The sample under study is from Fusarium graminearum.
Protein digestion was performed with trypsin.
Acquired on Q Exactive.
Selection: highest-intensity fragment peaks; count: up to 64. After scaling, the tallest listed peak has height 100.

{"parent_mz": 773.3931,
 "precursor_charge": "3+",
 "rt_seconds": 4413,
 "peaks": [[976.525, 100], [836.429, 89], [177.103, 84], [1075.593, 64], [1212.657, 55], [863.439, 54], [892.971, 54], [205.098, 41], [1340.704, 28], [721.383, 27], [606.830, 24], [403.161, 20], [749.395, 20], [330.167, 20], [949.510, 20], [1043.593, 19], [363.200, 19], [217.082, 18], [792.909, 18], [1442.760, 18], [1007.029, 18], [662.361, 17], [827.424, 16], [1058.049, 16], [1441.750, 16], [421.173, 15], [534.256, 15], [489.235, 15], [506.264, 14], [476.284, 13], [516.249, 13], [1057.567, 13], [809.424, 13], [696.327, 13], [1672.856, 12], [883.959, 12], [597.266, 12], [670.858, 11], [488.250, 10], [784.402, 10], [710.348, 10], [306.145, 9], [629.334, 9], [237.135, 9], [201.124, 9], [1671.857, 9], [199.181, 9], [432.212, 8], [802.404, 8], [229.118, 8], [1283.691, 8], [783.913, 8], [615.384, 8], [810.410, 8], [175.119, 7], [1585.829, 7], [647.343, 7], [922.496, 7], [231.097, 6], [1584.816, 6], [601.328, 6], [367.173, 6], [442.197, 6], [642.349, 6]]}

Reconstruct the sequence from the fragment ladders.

Precursor neutral mass is 2317.157 Da (m/z 773.3931, charge state 3+).

Stepping through the y ions from the C-terminus, beginning from water plus a proton (19.018):
y1 175.119: +156.101 = R
y3 363.200: +188.081 = a gap (could be G + M, or S + T, in either order)
y4 476.284: +113.084 = L/I
y5 662.361: +186.077 = W
y6 749.395: +87.034 = S
y7 863.439: +114.044 = N
y8 976.525: +113.086 = L/I
y9 1075.593: +99.068 = V
y10 1212.657: +137.064 = H
y11 1283.691: +71.034 = A
y12 1340.704: +57.013 = G
y13 1441.750: +101.046 = T
y14 1584.816: +143.066 = E(+14.02)
y15 1671.857: +87.041 = S
From: last y ion; to: whole peptide (MH+); difference: 646.31 = an unresolved gap

b series read N-terminus first; origin at a proton (1.007):
b2 205.098: +204.091 = a gap (could be F + G, in either order)
b3 306.145: +101.047 = T
b4 421.173: +115.028 = D
b5 534.256: +113.083 = L/I
b6 647.343: +113.087 = L/I

Combined: [gap 204.091]TDLLSE(+14.02)TGAHVLNSWL[gap 188.081]R. These steps give only the mass of each gap. L stands for leucine or isoleucine, which have the same mass.

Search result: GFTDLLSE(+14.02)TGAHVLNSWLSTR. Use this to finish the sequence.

GF weighs 204.090, for the gap of 204.091.
ST weighs 188.080, for the gap of 188.081.
Calculated mass 2317.170 Da; observed 2317.157 Da.

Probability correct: 0.90
Peak identities: 175.12 [y1], 177.10 [a2], 201.12 [internal LS], 205.10 [b2], 217.08 [internal TD], 229.12 [internal DL], 231.10 [internal SE(+14.02)], 237.14 [internal HV], 306.15 [b3], 330.17 [internal TDL], 363.20 [y3], 367.17 [internal TGAH], 403.16 [b4-H2O], 421.17 [b4], 476.28 [y4], 488.25 [internal WLST], 506.26 [a5], 516.25 [b5-H2O], 534.26 [b5], 606.83 [y10(2+)], 629.33 [b6-H2O], 642.35 [y11(2+)], 647.34 [b6], 662.36 [y5], 670.86 [y12(2+)], 721.38 [y13(2+)], 749.40 [y6], 783.91 [y14-H2O(2+)], 784.40 [y14-NH3(2+)], 792.91 [y14(2+)], 827.42 [y15-H2O(2+)], 836.43 [y15(2+)], 863.44 [y7], 883.96 [y16-H2O(2+)], 892.97 [y16(2+)], 949.51 [y17(2+)], 976.53 [y8], 1007.03 [y18(2+)], 1075.59 [y9], 1212.66 [y10], 1283.69 [y11], 1340.70 [y12], 1441.75 [y13], 1442.76 [y13+i], 1584.82 [y14], 1585.83 [y14+i], 1671.86 [y15], 1672.86 [y15+i]